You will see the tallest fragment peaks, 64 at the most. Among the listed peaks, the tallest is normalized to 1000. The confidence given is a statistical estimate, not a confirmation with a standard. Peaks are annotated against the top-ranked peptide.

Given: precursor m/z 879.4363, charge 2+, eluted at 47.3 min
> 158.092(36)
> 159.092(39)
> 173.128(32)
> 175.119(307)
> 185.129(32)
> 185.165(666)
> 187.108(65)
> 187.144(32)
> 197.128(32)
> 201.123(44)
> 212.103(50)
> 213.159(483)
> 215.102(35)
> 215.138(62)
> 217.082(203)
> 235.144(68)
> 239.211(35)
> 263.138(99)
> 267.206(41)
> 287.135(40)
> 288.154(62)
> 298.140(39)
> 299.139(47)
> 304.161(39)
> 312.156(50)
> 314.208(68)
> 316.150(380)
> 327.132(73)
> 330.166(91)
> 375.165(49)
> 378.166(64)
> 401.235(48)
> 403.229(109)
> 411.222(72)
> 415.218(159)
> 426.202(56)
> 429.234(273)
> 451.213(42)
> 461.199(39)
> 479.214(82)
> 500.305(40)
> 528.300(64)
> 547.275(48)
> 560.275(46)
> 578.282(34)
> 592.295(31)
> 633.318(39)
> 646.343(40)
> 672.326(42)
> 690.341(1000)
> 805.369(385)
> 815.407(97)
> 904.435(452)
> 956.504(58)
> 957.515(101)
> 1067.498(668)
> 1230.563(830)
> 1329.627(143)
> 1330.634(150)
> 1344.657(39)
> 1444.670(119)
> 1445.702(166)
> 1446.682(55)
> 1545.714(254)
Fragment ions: 158.092 -> y1-NH3; 175.119 -> y1; 185.165 -> a2; 187.108 -> int. DV-CO; 187.144 -> int. IT-CO; 197.128 -> int. IT-H2O; 213.159 -> b2; 215.102 -> int. DV; 215.138 -> int. IT; 217.082 -> int. TD; 235.144 -> int. VY-CO; 263.138 -> int. VY; 287.135 -> y2-NH3; 298.140 -> int. TDV-H2O; 299.139 -> int. YY-CO; 304.161 -> y2; 312.156 -> int. ITD-H2O; 314.208 -> b3; 316.150 -> int. TDV; 327.132 -> int. YY; 330.166 -> int. ITD; 378.166 -> int. DVY; 403.229 -> y3; 411.222 -> b4-H2O; 426.202 -> int. VYY; 429.234 -> b4; 479.214 -> int. TDVY; 500.305 -> a5; 528.300 -> b5; 633.318 -> y5; 672.326 -> y6-H2O; 690.341 -> y6; 805.369 -> y7; 904.435 -> y8; 1067.498 -> y9; 1230.563 -> y10; 1329.627 -> y11; 1330.634 -> y11 13C; 1545.714 -> y13
Peptide call: VITDVYYVDGTEVER [0.99]
PTMs: none | Formula: C78H120N18O28 | Precursor mass error: +3.5 ppm | Share of listed intensity explained: 84% | From protein: TP53-binding protein 1 (TP53BP1, Q12888) | Position in protein: 1253-1267 | Residues the ladder does not order: V1-I2, T11-E12

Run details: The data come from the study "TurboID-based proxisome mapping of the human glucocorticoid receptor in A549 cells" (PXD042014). Organism of origin: Homo sapiens. The sample: strain: A549; material: cells; extract: streptavidin pull-down of biotinylated proteins. The peptides result from digestion with trypsin. How were the spectra acquired? On Q Exactive HF, using HCD.